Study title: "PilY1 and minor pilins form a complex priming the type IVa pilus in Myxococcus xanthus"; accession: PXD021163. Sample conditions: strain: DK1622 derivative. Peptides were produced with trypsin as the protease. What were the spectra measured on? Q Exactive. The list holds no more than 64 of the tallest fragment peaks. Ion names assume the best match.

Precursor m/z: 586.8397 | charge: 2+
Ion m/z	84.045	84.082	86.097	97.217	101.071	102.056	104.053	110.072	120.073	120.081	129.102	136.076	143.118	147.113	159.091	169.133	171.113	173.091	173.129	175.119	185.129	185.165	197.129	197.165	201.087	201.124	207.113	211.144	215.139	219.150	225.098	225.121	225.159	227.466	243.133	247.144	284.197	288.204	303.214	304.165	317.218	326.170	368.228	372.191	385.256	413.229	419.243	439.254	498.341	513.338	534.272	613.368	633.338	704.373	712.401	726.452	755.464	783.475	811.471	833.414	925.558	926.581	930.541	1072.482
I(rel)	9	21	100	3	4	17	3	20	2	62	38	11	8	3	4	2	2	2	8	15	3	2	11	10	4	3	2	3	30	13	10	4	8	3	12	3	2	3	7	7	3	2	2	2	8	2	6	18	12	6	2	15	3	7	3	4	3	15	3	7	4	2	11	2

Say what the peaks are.
84.045 Imm-E-18
86.097 Imm-L/I
102.056 a1
120.081 Imm-F
143.118 internal GI-28
171.113 internal GI
175.119 y1
211.144 internal LP
215.139 a2
225.121 b2-18
243.133 b2
288.204 y2
326.170 internal DLP
368.228 y3-17
372.191 b3-18
385.256 y3
439.254 internal IDLP
498.341 y4
613.368 y5
726.452 y6
783.475 y7
930.541 y8

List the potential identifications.
ELFGIDLPLR
Reliability: confident
Also possible: none close

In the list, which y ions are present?
y1, y2, y3, y4, y5, y6, y7 and y8.

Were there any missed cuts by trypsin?
There are none.

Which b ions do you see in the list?
b2.